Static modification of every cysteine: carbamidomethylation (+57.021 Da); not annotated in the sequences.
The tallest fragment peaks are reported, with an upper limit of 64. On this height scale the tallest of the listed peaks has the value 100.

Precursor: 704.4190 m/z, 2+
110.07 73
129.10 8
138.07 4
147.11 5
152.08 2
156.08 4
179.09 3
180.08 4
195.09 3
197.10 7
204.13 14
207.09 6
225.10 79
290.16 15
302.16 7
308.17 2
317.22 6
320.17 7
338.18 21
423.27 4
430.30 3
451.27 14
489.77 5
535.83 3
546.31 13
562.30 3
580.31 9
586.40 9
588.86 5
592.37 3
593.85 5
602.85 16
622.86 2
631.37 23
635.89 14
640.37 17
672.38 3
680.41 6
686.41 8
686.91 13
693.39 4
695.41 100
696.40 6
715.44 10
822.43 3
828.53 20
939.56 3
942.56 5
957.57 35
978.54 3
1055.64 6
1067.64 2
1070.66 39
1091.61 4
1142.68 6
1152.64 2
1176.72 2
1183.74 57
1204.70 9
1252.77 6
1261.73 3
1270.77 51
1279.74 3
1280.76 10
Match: HSLLELERLLGK
How sure: secure, 99%
Share of listed intensity explained: 83%
Backbone bonds with an ion: 11 of 11
Order taken from the database: none
Fragment annotation: [(110.07, "immonium H"), (129.10, "y1-H2O"), (147.11, "y1"), (197.10, "a2"), (204.13, "y2"), (207.09, "b2-H2O"), (225.10, "b2"), (317.22, "y3"), (320.17, "b3-H2O"), (338.18, "b3"), (423.27, "a4"), (430.30, "y4"), (451.27, "b4"), (489.77, "b8^2+"), (535.83, "y9^2+"), (546.31, "b9^2+"), (562.30, "b5-H2O"), (580.31, "b5"), (586.40, "y5"), (592.37, "y10^2+"), (593.85, "b10-H2O^2+"), (602.85, "b10^2+"), (631.37, "b11^2+"), (635.89, "y11^2+"), (693.39, "b6"), (695.41, "precursor-H2O^2+"), (715.44, "y6"), (822.43, "b7"), (828.53, "y7"), (939.56, "y8-H2O"), (957.57, "y8"), (978.54, "b8"), (1070.66, "y9"), (1091.61, "b9"), (1176.72, "a10"), (1183.74, "y10"), (1204.70, "b10"), (1252.77, "y11-H2O"), (1261.73, "b11"), (1270.77, "y11")]

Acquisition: Sample details: run type: standard. The fragmentation method was HCD. These are synthetic peptides, not a digest.